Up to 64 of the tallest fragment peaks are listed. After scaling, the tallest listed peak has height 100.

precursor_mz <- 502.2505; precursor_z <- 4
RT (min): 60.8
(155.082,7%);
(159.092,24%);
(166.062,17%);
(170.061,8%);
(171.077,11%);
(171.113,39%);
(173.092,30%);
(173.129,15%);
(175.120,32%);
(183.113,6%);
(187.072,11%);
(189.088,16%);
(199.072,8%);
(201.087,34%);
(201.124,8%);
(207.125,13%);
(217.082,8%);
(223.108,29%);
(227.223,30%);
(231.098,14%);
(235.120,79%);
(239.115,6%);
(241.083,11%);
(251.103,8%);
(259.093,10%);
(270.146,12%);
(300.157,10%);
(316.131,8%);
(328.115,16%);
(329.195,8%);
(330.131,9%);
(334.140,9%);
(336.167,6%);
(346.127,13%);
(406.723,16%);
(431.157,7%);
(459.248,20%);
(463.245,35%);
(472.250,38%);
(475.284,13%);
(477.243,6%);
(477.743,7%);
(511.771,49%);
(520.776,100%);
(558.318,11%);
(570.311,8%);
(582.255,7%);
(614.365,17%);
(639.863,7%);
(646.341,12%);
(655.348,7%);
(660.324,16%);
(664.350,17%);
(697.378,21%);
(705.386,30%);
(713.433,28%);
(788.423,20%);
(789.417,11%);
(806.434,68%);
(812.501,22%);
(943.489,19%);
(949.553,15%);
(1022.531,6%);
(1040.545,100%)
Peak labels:
| m/z | ion |
|---|---|
| 175.120 | y1 |
| 459.248 | y3 |
| 558.318 | y4 |
| 705.386 | y5 |
| 806.434 | y6 |
| 943.489 | y7 |
| 472.250 | y7++ |
| 1040.545 | y8 |
| 520.776 | y8++ |
| 570.311 | y9++ |
| 664.350 | y11++ |
| 171.113 | b2 |
| 300.157 | b3 |
| 788.423 | y6-H2O |
| 463.245 | y7-H2O++ |
| 1022.531 | y8-H2O |
| 511.771 | y8-H2O++ |
| 655.348 | y11-H2O++ |
| 171.077 | int ST-H2O |
| 173.092 | int AE-CO |
| 173.129 | int TV-CO |
| 183.113 | int TV-H2O |
| 189.088 | int ST |
| 199.072 | int ES-H2O |
| 201.087 | int AE |
| 201.124 | int TV |
| 207.125 | int PH-CO |
| 217.082 | int ES |
| 223.108 | int SY-CO |
| 231.098 | int EE-CO |
| 235.120 | int PH |
| 239.115 | int HT |
| 241.083 | int EE-H2O |
| 251.103 | int SY |
| 259.093 | int EE |
| 328.115 | int EES-H2O |
| 330.131 | int AEE |
| 336.167 | int PHT |
| 346.127 | int EES |
Top hit: VAEESYSTVPHTFVFHR - secure
Mods: none
Molecular formula: C92H132N24O27
Calculated mass: 2004.9694 Da
Share of listed intensity explained: 74%
Backbone bonds with an ion: 11 of 16
Source protein: Peter pan homolog (Drosophila) (ppan, Q7ZVK7)
Taxon: Danio rerio
Residues whose order the peaks leave open: V1-A2, E4-Y6, S7-T8, F15-H16

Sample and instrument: Sample organism: Danio rerio. Cleaved with trypsin. For these spectra the fragmentation method was HCD.